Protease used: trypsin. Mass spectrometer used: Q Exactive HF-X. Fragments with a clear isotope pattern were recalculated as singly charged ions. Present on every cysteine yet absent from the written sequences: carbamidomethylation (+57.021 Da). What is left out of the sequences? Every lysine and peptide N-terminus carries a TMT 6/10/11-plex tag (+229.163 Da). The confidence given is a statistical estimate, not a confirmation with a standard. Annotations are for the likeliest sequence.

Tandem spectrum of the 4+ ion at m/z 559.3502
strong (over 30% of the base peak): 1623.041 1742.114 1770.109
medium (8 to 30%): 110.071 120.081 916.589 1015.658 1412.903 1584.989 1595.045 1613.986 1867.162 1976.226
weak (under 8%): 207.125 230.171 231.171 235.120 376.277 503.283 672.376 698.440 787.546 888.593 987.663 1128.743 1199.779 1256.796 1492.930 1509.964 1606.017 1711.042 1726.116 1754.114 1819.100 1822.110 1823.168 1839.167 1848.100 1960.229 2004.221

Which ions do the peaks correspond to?
y2 (231.171); b3 (787.546); b4 (916.589); b5 (1015.658); b6 (1128.743); b7 (1199.779); b8 (1256.796); b9 (1412.903); b10 (1509.964); b11 (1623.041); b12 (1770.109); b13 (1867.162); b14 (2004.221); b9-NH3^2+ (698.440); b10-NH3 (1492.930); b11-NH3 (1606.017); a4 (888.593); a5 (987.663); a11 (1595.045); a12 (1742.114); a13 (1839.167); a14 (1976.226); internal-PH-CO (207.125); internal-PH (235.120); H immonium (110.071); F immonium (120.081); whole tag (230.171)

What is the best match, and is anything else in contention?
ISKEVLAGRPLFPHVL
Est. probability: 99%

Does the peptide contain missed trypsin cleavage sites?
Yes, 1: after K3.